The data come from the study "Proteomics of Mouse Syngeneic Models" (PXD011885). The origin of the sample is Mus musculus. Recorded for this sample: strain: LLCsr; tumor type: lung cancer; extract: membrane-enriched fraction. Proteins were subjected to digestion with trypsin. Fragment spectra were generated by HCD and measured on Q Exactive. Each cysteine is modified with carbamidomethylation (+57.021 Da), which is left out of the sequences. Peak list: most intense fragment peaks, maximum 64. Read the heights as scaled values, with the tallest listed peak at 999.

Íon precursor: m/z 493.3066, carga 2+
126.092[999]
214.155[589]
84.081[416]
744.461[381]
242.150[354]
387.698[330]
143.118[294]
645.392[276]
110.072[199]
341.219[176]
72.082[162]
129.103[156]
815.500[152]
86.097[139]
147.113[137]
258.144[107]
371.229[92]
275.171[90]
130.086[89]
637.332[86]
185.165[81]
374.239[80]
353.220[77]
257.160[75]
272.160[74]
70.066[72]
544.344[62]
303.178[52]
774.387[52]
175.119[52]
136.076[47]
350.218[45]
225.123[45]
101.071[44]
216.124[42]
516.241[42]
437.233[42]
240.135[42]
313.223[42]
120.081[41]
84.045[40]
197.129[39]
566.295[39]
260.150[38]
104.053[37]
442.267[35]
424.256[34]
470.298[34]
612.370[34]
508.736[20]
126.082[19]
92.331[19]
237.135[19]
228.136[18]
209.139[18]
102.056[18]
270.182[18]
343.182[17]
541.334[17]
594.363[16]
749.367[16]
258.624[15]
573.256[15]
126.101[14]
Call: LQVVTAVQK [uncertain, 45%]; alternatively LQVVTAQVK [outside chance, 25%]
The peaks leave doubt about the order of one residue pair.
Measured neutral mass: 984.599 Da
Ions assigned, taking the likeliest candidate: {"72.08": "Imm-V", "84.05": "Imm-Q-NH3", "84.08": "Imm-K-NH3", "86.10": "Imm-L/I", "101.07": "Imm-Q", "129.10": "y1-H2O", "130.09": "y1-NH3", "147.11": "y1", "214.16": "a2", "225.12": "b2-NH3", "242.15": "b2", "257.16": "y2-H2O", "258.14": "y2-NH3", "272.16": "internal-VTA", "275.17": "y2", "313.22": "a3", "341.22": "b3", "371.23": "internal-VVTA", "374.24": "y3", "541.33": "b5", "594.36": "b6-H2O", "612.37": "b6", "645.39": "y6", "744.46": "y7"}